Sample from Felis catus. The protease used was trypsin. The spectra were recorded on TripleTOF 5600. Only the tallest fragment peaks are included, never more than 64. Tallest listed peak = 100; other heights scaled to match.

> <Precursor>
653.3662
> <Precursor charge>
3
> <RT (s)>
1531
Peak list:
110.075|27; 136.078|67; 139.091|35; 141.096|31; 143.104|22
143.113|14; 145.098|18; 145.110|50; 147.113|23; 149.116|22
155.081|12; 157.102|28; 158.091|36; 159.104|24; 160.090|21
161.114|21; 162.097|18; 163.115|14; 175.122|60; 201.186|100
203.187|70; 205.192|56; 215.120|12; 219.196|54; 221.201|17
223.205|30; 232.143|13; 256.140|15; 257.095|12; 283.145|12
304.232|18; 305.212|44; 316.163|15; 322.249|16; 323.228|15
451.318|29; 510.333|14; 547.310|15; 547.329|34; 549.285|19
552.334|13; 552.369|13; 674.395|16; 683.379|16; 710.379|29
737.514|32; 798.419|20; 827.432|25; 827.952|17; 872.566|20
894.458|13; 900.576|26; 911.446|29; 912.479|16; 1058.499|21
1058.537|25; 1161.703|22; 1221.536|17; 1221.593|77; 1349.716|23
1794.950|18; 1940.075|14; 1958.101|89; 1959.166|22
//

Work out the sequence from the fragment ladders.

The precursor at m/z 653.3662 with charge 3+ has a neutral mass of 1957.077 Da.

Starting from water plus a proton (19.018), the y series reads from the C-terminus:
y1 175.122: +156.104 = R
y2 232.143: +57.021 = G
y? 547.329: +315.186 = a gap, left open
y? 710.379: +163.050 = Y
y? 911.446: +201.067 = a gap that could be N + S
y? 1221.593: +310.147 = a gap that could be F + Y
Taking the last y ion from MH+ leaves 736.49 = K(+304.21) with the terminal +304.21

Stepping through the b ions from the N-terminus, beginning from a proton (1.007):
b1 737.514: +736.507 = K(+304.21) with the terminal +304.21
b2 900.576: +163.062 = Y
b4 1161.703: +261.127 = a gap that could be F + N

Across the two ladders, b 900.576 to the complement of y 911.446: 147.07 = F
Across the two ladders, b 1161.703 to the complement of y 911.446: 114.06 = N
Across the two ladders, b 1161.703 to the complement of y 710.379: 87.01 = S

These steps get as far as [+304.2054]-K[+304.2054]YFNSY[315.186]GR, leaving the gaps open.

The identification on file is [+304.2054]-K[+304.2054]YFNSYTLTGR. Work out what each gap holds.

315.186 = TLT (calculated 315.179)
Peptide mass: 1957.088 Da (calculated).

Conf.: 99%
Fragment ions: y1 +R at 175.122 | y2 +G at 232.143 | y5 +TLT at 547.329 | y6 +Y at 710.379 | y8 +NS at 911.446 | y9 +F at 1058.537 | y10 +Y at 1221.593 | b1 +[+304.2054]-K[+304.2054] at 737.514 | b2 +Y at 900.576 | b4 +FN at 1161.703 | y1-NH3 at 158.091 | y3-NH3 at 316.163 | a2 at 872.566 | prec at 1958.101 | Imm-Y at 136.078 | whole tag at 305.212